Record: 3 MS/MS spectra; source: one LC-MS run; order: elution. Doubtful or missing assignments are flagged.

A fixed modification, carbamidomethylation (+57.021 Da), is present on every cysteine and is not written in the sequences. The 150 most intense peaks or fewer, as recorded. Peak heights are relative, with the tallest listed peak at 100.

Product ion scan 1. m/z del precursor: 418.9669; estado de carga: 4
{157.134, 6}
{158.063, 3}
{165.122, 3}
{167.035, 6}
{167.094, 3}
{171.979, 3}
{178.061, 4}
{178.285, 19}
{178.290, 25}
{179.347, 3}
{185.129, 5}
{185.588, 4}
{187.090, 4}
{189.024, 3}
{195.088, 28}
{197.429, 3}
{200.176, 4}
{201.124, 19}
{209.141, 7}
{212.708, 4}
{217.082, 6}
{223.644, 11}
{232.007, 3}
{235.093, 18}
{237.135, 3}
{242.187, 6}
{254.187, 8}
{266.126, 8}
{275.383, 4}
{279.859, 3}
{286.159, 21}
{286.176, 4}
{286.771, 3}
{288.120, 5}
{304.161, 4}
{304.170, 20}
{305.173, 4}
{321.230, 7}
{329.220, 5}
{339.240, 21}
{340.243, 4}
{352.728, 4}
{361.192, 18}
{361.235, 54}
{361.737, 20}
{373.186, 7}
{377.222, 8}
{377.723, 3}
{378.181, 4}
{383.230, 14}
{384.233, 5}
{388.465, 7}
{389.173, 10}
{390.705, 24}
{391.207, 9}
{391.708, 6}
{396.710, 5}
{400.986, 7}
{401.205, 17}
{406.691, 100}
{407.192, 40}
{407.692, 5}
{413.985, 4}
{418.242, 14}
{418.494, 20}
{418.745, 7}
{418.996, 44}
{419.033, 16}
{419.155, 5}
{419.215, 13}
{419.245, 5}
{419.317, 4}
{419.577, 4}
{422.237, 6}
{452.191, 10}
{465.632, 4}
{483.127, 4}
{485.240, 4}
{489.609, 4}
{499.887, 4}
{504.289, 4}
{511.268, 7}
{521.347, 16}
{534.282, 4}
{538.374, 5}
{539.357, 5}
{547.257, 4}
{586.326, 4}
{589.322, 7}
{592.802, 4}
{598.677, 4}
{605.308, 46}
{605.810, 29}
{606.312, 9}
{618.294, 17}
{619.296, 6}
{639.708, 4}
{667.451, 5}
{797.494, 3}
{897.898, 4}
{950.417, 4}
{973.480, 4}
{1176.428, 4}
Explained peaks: no ion series assigned
Candidate: no confident match

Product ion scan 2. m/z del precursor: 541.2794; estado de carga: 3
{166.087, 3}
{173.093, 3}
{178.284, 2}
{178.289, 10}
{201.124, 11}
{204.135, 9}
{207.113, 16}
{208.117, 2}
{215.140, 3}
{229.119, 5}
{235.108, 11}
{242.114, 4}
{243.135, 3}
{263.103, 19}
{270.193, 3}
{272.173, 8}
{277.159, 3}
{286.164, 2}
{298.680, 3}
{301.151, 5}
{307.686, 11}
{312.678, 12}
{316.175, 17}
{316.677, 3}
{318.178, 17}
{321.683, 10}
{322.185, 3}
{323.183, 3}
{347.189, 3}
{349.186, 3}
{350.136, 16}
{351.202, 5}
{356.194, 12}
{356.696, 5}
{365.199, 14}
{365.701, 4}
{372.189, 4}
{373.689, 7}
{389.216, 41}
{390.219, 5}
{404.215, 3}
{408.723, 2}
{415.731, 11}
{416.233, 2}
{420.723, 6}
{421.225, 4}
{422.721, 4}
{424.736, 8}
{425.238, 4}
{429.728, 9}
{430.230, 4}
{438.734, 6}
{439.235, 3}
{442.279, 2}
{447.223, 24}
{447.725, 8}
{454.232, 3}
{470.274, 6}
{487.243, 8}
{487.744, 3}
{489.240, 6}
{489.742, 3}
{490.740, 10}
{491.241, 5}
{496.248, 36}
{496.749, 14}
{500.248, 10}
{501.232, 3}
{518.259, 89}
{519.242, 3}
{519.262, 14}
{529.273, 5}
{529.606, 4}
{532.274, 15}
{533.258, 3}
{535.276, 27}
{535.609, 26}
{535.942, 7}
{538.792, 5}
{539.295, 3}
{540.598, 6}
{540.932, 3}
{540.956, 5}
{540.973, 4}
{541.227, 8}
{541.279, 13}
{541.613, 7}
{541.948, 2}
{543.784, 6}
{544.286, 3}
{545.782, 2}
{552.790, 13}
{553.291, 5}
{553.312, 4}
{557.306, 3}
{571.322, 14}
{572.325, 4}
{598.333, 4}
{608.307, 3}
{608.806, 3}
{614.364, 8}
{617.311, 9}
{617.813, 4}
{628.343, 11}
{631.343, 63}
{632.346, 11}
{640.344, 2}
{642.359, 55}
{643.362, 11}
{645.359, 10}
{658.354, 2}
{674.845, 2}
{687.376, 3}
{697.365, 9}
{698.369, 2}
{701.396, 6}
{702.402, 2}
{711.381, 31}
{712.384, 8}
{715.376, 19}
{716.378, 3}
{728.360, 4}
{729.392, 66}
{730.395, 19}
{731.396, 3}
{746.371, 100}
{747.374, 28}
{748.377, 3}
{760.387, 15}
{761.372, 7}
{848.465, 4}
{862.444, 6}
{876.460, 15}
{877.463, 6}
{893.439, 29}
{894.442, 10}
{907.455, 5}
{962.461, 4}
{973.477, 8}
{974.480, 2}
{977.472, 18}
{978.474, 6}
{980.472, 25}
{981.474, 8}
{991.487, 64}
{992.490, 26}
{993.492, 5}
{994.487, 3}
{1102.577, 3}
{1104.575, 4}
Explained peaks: no ion series assigned
Candidate: no peptide assigned

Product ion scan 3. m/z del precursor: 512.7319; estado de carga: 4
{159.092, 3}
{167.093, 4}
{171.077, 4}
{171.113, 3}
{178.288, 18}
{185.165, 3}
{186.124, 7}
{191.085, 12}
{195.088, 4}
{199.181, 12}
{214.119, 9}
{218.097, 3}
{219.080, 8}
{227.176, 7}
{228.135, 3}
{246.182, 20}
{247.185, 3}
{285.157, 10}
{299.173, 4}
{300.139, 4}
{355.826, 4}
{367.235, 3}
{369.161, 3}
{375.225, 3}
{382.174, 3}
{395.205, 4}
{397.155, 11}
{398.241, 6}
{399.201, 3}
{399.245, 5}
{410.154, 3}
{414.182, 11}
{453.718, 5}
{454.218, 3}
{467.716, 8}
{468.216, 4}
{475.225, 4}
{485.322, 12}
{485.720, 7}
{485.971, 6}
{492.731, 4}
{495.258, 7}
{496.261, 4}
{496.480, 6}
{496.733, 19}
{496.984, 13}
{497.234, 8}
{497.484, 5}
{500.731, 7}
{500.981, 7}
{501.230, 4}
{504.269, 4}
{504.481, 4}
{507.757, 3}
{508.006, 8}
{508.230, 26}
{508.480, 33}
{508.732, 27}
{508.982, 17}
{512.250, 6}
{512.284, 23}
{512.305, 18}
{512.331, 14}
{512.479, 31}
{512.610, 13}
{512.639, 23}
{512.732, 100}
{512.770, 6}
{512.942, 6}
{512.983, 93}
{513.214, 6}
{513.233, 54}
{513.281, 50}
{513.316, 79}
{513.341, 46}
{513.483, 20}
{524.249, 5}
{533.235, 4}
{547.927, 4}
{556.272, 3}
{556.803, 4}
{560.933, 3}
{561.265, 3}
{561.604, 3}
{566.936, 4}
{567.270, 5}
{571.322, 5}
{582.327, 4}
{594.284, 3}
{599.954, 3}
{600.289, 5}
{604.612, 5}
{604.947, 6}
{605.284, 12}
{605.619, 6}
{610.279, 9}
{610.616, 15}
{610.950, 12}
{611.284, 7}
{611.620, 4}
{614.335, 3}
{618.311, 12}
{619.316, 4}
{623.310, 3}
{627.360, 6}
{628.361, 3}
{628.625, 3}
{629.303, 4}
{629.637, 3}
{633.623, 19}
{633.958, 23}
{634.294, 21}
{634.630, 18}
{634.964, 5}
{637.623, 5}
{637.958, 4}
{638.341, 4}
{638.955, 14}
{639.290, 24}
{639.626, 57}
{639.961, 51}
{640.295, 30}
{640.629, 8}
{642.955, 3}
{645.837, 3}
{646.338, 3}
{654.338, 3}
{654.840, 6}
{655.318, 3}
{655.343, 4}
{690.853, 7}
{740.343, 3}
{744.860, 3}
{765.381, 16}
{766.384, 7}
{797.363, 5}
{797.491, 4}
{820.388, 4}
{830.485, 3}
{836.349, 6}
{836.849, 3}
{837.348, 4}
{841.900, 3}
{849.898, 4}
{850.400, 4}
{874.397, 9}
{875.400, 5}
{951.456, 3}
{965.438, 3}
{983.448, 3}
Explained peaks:
y2 +VK: 246.182
y3 +E: 375.225
y4 +E: 504.269
y5 +N: 618.311
y6 +F: 765.381
y7 +W: 951.456
y14 3+: 556.272
y15 3+ +M(ox): 605.284
y15 4+: 454.218
y7-NH3 2+: 467.716
b2-CH4SO: 171.077
precursor-CH4SO 4+: 496.733
precursor-H2O 4+: 508.230
precursor-NH3 4+: 508.480
precursor 4+: 512.732
Imm-W: 159.092
y2 M+1: 247.185
y7-NH3 2+ M+1: 468.216
precursor-CH4SO 4+ M+1: 496.984
precursor-CH4SO 4+ M+2: 497.234
precursor-CH4SO 4+ M+3: 497.484
precursor-NH3 4+ M+1: 508.732
precursor-NH3 4+ M+2: 508.982
precursor 4+ M+1: 512.983
precursor 4+ M+2: 513.233
y15 3+ M+1: 605.619
y5 M+1: 619.316
y6 M+1: 766.384
Candidate: M(ox)SM(ox)GHEVVGHWFNEEVK
Certainty: uncertain, 60%
Could also be: MSM(ox)GHEVVGH(ox)WFNEEVK - outside chance, 20%; MSM(ox)GHEVVGHW(ox)FNEEVK - outside chance, 15%
Same sequence; the site is what is uncertain.

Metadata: Species sampled: Escherichia coli. Conditions of this sample: fraction: peptide SEC fraction 10. Enzyme used for proteolysis: trypsin. Data were collected with HCD fragmentation on Orbitrap Fusion Lumos.